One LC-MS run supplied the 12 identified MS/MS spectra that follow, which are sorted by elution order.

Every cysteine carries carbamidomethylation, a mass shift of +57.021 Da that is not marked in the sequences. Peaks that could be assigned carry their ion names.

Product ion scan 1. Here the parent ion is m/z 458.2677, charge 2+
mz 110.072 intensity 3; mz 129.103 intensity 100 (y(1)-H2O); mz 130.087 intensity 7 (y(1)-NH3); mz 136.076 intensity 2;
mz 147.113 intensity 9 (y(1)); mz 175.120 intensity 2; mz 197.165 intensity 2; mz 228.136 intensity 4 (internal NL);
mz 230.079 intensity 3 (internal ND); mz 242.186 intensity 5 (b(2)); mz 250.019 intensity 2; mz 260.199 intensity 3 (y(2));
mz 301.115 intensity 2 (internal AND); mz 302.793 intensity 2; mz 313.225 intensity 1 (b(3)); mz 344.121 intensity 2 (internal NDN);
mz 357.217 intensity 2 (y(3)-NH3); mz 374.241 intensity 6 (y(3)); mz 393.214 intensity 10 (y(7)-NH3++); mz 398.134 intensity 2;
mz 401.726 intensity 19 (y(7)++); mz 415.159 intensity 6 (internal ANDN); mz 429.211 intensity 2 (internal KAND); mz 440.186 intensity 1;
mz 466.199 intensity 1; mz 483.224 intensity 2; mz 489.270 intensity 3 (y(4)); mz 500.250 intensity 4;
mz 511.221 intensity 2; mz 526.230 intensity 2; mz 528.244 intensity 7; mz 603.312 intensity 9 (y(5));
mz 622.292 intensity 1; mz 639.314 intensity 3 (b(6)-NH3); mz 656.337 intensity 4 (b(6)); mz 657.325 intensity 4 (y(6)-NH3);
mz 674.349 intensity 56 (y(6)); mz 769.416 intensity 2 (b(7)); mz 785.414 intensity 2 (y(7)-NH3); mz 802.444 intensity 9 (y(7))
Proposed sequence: LKANDNLK [99%]
Monoisotopic mass: 914.5185 Da; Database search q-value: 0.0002

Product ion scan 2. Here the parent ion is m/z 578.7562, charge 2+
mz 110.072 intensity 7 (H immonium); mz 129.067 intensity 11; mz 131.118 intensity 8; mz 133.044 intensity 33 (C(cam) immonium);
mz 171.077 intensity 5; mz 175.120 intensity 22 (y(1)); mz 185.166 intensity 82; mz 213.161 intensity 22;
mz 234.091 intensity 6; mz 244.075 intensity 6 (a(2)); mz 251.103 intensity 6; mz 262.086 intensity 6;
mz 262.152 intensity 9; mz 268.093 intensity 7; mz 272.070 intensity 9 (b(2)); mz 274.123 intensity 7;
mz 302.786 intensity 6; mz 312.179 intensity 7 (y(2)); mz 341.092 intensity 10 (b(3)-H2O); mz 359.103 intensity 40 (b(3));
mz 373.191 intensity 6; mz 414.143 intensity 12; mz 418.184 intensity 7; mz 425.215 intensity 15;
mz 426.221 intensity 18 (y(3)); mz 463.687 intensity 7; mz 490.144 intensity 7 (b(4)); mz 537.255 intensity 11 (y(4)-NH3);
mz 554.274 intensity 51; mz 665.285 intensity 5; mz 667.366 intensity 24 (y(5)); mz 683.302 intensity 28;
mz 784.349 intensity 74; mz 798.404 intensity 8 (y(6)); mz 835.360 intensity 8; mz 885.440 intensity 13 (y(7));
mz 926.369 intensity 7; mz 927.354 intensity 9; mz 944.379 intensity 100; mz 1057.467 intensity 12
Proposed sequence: (-17.03)-QCSMIQNHR [99%]
Monoisotopic mass: 1155.4913 Da; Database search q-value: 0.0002
Likely co-fragmented peptide: VLCTEEYSR, charge 2, m/z 578.77; its peaks: b(2) 213.161, y(2) 262.152, b(3) 373.191, y(3) 425.215, y(5) 683.302, y(6) 784.349, y(7) 944.379, y(8) 1057.467

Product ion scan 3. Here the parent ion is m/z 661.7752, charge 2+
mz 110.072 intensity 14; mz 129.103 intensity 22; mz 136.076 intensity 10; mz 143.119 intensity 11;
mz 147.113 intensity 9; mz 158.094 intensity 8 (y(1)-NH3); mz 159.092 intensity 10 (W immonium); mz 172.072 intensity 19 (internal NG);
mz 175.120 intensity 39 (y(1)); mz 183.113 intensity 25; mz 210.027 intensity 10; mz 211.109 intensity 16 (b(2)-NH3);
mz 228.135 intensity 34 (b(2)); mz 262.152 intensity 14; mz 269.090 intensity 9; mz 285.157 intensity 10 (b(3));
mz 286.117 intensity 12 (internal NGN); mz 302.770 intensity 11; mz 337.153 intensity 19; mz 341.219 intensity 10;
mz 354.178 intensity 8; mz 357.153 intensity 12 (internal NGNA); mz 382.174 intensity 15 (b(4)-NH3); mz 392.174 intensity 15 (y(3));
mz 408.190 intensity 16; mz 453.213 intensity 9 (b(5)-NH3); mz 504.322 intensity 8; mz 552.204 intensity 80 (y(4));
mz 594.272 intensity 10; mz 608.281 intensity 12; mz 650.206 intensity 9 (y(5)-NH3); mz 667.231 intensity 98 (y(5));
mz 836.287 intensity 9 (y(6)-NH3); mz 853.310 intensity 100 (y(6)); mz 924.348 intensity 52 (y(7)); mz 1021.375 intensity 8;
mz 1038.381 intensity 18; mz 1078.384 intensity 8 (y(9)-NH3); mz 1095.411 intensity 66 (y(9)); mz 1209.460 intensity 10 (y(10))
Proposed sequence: LNGNAWDCGCR [99%]
Monoisotopic mass: 1321.5292 Da; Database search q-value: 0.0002

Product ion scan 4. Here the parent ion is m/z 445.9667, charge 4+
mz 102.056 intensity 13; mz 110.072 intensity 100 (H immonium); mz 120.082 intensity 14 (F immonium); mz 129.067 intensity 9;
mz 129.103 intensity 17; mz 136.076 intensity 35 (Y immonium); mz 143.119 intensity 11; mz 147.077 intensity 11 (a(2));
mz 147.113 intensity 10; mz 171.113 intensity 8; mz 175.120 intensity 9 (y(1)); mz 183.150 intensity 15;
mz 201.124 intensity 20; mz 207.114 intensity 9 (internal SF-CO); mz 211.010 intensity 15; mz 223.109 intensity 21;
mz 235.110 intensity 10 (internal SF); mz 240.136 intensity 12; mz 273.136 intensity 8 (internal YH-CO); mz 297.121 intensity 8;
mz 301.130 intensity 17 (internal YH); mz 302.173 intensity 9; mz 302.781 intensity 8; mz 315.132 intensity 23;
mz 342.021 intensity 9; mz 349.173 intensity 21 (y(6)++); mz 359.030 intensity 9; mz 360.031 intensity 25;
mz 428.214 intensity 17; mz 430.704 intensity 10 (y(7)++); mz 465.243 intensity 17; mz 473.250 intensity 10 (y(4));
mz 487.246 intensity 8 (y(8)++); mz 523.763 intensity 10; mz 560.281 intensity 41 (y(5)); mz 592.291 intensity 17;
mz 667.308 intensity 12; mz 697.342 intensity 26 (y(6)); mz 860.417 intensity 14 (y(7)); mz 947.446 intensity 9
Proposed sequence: SSYHSFVLYHSNSPR [90%]
Monoisotopic mass: 1779.8329 Da; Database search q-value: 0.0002

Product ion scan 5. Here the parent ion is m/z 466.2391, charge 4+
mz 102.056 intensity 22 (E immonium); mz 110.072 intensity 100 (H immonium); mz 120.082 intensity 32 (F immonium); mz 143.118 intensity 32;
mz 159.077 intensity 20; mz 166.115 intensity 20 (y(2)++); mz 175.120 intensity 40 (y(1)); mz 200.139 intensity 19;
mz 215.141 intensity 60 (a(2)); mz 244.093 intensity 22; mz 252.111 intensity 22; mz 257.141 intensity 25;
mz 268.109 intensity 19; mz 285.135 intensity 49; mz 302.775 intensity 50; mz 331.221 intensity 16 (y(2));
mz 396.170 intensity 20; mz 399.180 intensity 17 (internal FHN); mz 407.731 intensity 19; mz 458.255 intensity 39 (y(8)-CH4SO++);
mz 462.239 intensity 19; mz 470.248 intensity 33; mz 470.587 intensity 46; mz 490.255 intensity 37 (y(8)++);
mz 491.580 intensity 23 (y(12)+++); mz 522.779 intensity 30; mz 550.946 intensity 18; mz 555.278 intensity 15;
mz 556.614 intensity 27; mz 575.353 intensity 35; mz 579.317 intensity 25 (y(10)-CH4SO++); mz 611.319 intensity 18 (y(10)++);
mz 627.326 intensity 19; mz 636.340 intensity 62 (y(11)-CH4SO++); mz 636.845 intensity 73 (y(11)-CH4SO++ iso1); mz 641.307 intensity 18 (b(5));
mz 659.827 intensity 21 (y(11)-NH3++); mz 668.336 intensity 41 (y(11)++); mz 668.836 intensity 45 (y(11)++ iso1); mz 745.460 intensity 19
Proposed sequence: LEFHNIETGIM(+15.99)TERR [90%]
Monoisotopic mass: 1860.9152 Da; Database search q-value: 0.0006

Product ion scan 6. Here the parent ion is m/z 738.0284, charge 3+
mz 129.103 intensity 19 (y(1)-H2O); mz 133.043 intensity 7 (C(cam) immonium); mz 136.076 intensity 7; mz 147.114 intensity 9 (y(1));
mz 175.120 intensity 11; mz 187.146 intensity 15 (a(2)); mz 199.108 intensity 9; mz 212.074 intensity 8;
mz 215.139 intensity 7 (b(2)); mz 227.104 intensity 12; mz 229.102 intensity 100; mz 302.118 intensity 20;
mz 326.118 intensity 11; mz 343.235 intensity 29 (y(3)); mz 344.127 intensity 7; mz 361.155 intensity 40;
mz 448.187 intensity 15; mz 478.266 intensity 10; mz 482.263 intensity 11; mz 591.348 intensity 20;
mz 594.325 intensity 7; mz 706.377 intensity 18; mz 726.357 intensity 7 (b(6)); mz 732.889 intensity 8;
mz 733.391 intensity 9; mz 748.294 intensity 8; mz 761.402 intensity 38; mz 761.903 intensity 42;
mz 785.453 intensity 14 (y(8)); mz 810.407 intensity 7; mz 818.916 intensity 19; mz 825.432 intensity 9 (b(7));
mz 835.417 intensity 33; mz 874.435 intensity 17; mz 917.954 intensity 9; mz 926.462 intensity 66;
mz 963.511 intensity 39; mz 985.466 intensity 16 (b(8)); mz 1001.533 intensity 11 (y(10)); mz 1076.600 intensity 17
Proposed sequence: TLTLHCVCPESEGSAQVPVK [90%]
Monoisotopic mass: 2211.0664 Da; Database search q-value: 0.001

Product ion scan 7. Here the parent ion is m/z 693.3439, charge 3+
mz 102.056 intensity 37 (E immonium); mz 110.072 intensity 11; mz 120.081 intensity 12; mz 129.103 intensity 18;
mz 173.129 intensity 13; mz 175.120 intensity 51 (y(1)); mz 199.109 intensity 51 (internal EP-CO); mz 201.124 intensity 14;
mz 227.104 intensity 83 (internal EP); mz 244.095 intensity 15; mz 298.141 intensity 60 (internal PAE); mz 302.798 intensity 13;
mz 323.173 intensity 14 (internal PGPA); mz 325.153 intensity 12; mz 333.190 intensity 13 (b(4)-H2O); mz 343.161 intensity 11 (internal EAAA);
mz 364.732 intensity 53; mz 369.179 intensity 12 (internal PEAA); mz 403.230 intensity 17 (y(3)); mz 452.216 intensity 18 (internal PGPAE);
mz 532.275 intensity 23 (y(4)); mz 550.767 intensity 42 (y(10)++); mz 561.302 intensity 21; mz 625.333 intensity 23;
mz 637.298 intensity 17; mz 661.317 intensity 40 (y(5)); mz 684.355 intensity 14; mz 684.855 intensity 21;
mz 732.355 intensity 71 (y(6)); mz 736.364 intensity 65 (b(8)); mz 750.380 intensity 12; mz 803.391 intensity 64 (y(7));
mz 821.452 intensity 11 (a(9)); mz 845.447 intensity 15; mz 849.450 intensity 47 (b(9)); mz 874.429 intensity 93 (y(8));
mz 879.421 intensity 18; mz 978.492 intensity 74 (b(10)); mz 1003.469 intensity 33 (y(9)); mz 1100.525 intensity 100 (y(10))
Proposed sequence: VPGPAEGQLEPEAAAEEVER [99%]
Monoisotopic mass: 2076.9964 Da; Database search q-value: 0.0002

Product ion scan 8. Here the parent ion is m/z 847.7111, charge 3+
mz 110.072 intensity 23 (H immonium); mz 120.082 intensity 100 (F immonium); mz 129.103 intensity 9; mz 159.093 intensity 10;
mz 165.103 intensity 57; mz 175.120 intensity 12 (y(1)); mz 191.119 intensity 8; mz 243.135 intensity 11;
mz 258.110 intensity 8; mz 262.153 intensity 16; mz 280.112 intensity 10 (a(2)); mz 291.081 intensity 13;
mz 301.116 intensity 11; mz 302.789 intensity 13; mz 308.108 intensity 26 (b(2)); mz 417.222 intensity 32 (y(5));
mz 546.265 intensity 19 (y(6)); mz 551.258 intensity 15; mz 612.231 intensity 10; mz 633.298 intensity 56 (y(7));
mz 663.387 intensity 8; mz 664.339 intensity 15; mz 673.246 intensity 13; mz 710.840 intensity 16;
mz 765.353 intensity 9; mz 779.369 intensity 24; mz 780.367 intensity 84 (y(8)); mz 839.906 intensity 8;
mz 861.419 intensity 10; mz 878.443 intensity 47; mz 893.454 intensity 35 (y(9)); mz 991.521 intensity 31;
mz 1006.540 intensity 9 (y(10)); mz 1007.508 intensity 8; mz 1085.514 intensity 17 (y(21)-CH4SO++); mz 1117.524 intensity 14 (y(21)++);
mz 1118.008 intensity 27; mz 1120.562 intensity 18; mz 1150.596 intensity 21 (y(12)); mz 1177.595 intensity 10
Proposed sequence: FCSEEEHPM(+15.99)EVGSLLFSEGGAGR [90%]
Monoisotopic mass: 2540.0948 Da; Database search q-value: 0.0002

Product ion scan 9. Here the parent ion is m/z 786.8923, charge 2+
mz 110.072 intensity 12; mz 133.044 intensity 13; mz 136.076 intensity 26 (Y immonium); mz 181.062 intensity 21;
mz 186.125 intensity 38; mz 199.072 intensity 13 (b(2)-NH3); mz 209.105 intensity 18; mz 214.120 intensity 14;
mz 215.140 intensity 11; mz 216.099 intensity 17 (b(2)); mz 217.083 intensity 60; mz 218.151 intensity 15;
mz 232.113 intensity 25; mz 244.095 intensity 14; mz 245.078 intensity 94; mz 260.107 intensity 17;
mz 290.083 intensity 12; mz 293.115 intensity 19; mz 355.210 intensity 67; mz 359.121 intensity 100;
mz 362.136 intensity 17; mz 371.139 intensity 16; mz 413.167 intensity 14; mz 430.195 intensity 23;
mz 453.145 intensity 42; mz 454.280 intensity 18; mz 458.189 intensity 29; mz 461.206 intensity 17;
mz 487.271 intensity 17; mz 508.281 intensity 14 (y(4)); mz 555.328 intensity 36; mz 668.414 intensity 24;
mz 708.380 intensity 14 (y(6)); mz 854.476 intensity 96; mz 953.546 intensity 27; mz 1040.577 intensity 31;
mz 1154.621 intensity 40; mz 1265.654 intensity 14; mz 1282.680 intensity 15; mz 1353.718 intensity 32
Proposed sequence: SQSWYNVLSPTYK [90%]
Monoisotopic mass: 1571.7620 Da; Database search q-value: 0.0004

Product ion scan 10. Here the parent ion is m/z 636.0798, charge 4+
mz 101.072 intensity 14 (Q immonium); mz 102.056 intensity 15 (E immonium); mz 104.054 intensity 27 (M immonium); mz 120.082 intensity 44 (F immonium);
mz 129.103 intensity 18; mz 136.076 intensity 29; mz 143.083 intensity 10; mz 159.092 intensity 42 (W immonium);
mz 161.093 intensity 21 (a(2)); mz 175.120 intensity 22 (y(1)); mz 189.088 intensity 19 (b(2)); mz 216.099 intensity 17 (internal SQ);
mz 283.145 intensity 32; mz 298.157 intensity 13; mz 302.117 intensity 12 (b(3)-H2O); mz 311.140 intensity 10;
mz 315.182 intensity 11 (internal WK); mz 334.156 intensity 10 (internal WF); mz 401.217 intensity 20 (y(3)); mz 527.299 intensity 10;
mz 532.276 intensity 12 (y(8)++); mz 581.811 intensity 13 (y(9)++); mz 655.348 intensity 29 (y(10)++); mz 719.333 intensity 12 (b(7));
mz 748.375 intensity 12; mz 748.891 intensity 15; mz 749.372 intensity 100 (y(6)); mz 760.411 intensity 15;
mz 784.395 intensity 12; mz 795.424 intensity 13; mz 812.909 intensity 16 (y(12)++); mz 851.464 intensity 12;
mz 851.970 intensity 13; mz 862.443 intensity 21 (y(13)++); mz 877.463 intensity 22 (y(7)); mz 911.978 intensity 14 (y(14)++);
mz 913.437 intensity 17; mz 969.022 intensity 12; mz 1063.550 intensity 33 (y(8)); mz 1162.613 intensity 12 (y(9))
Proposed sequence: TSMASQLVVEWFVWKPNHPER [90%]
Monoisotopic mass: 2540.2634 Da; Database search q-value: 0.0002; Taxon: Rattus norvegicus

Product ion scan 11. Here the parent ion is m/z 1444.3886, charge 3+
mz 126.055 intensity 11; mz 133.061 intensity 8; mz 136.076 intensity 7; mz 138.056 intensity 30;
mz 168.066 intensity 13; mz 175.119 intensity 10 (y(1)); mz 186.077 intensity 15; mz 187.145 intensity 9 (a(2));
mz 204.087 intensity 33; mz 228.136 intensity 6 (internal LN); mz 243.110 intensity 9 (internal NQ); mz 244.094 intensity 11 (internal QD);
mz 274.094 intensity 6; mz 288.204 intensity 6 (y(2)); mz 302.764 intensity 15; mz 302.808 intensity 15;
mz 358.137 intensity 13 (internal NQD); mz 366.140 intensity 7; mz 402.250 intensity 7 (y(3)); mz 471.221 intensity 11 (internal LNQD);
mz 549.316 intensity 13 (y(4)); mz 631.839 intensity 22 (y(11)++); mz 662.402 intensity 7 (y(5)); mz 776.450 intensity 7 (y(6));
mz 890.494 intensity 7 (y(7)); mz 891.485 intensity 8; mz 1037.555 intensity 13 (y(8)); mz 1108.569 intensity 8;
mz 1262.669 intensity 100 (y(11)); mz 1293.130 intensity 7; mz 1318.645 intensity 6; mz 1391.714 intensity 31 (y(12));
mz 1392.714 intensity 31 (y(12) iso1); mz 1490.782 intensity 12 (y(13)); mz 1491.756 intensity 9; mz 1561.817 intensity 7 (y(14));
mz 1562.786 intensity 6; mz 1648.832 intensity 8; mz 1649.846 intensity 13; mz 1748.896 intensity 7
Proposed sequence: TLNQDEFASFPHLEELELNENIVSAVEPGAFNNLFNLR [90%]
Monoisotopic mass: 4330.1182 Da; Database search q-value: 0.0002

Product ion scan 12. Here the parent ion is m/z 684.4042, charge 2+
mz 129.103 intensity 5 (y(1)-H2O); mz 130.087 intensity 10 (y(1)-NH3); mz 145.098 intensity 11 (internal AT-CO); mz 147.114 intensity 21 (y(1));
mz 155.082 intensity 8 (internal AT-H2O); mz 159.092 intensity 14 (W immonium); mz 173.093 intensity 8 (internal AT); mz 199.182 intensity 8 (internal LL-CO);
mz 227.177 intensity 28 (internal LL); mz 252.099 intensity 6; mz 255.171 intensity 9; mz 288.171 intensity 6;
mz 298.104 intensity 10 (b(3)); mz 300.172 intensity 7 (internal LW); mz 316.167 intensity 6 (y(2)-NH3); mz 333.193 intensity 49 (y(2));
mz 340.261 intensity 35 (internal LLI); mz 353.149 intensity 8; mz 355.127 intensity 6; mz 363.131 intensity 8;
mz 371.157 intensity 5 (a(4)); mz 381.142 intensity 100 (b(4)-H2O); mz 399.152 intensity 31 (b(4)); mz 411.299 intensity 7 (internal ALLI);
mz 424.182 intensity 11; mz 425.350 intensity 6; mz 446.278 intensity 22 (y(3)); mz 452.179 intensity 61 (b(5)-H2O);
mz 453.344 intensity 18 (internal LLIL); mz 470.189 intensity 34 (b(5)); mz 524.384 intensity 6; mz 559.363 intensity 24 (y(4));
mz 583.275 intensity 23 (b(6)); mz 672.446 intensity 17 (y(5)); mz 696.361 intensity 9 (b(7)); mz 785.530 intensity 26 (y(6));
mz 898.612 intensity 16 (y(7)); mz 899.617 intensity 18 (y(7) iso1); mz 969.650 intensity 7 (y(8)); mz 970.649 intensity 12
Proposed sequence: (-17.03)-QDATALLILLWK [99%]
Monoisotopic mass: 1366.7860 Da; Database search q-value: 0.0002; Taxon: Rattus norvegicus

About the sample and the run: Species listed for the study: Mus musculus and Rattus norvegicus. Protein digestion was performed with trypsin. MS/MS fragmentation: HCD.